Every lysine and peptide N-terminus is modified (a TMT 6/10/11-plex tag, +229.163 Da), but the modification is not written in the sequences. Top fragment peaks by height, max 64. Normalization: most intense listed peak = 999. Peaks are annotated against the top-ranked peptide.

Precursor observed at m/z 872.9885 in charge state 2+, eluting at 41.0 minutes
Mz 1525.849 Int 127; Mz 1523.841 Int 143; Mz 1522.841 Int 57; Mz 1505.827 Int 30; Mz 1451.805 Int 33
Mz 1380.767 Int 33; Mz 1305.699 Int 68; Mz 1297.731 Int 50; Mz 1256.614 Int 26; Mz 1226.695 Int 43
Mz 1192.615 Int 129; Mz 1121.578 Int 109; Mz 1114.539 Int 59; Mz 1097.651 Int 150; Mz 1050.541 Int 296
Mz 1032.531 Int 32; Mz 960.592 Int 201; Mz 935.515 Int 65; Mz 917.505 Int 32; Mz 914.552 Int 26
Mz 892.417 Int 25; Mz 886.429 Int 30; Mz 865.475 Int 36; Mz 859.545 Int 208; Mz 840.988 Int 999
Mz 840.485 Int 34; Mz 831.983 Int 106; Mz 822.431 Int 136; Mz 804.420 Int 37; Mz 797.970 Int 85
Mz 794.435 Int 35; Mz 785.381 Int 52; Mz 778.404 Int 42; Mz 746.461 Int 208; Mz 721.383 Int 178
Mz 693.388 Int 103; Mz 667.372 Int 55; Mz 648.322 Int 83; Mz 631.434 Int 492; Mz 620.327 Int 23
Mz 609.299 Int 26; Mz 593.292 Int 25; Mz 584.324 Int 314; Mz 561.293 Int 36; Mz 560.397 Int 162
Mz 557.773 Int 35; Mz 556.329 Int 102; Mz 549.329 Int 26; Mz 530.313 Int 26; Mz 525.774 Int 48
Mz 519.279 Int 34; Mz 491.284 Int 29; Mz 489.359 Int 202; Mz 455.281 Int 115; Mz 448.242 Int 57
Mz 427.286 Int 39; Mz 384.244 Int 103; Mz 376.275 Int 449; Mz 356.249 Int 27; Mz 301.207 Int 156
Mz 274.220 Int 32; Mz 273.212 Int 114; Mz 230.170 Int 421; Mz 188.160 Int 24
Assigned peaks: 376.275 y1, 489.359 y2, 560.397 y3, 631.434 y4, 746.461 y5, 859.545 y6, 960.592 y7, 1097.651 y8, 549.329 y8++, 1226.695 y9, 1297.731 y10, 301.207 b1, 448.242 b2, 519.279 b3, 648.322 b4, 785.381 b5, 886.429 b6, 1114.539 b8, 557.773 b8++, 593.292 b9++, 1256.614 b10, 1380.767 y11-CH4SO, 384.244 b2-CH4SO, 455.281 b3-CH4SO, 584.324 b4-CH4SO, 721.383 b5-CH4SO, 822.431 b6-CH4SO, 935.515 b7-CH4SO, 1050.541 b8-CH4SO, 1121.578 b9-CH4SO, 1192.615 b10-CH4SO, 1305.699 b11-CH4SO, 273.212 a1, 491.284 a3, 620.327 a4, 840.988 precursor-CH4SO++, 230.170 whole tag
Suggested sequence: AM[Oxidation]AEHTIDAAIK
Conf.: 99%
Mods: oxidation on M2 | Elemental formula: C70[13C]8H131N17[15N]2O23S | Monoisotopic mass: 1743.9595 Da | Intensity explained: 81% | From protein: Glycerol-3-phosphate dehydrogenase (Gpo1, Q7K569) | Species: Drosophila melanogaster | Precursor neutral mass: 1743.962 Da

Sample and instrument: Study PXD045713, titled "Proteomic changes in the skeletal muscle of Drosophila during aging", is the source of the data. Organism(s): Drosophila melanogaster. Recorded for this sample: run type: fraction series; strain: w1118; material: thorax (skeletal muscle), male; mixed conditions: age 1 week and 8 weeks; fraction: 10. Peptides were generated by digestion with trypsin. Instrument and fragmentation method: Orbitrap Fusion, HCD.